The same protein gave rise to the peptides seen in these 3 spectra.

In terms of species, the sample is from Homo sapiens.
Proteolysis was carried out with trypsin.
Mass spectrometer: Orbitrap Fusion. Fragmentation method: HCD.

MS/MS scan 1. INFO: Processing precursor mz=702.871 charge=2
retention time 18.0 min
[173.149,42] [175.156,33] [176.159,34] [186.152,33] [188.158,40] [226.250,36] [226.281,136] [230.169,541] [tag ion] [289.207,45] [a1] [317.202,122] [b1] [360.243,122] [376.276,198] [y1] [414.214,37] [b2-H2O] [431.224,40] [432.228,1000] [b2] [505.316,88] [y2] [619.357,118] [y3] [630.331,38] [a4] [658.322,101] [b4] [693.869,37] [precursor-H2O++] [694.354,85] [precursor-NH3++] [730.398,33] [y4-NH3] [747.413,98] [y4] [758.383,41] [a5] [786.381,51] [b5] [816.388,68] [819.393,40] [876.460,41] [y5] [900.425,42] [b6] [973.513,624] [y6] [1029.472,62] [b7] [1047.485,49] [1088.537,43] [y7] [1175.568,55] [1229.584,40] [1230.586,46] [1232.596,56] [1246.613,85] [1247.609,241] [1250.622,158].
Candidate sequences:
  (+229.16)-SDPEQNEK(+229.16), 0.99

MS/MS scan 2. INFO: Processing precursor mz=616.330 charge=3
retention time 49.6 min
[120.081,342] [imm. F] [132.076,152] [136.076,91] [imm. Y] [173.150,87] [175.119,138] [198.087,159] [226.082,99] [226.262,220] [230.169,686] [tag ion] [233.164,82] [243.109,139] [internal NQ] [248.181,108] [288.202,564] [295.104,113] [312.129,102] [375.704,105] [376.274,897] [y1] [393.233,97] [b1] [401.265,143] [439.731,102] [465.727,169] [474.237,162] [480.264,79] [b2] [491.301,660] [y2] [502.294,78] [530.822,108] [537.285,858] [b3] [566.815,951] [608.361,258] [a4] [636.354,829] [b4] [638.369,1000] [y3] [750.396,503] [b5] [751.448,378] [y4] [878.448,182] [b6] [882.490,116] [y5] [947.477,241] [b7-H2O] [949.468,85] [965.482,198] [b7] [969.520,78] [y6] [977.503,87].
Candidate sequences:
  (+229.16)-YSGVNQSMLFDK(+229.16), 0.99

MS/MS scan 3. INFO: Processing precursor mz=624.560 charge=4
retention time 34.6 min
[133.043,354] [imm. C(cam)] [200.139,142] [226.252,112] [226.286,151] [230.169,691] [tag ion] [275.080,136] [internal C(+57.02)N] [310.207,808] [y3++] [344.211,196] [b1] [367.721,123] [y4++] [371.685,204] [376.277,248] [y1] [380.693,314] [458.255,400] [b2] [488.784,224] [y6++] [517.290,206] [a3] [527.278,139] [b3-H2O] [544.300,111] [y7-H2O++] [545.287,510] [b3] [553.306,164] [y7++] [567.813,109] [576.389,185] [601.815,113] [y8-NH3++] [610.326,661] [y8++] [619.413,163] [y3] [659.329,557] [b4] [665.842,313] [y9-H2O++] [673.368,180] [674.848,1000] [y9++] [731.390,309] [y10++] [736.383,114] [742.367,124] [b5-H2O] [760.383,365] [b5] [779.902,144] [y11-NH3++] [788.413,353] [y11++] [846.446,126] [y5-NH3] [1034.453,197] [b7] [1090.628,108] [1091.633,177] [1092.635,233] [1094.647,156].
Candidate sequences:
  (+229.16)-NNSNTC(+57.02)NIENELEDSRK(+229.16), 0.99

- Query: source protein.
  ATPase family AAA domain-containing protein 2 (ATAD2, Q6PL18).

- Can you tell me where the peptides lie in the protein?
  YSGVNQSMLFDK (164-175), SDPEQNEK (1139-1146), NNSNTCNIENELEDSRK (1241-1257).

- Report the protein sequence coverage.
  The peptides include 37 of the 1390 residues of the protein (3%).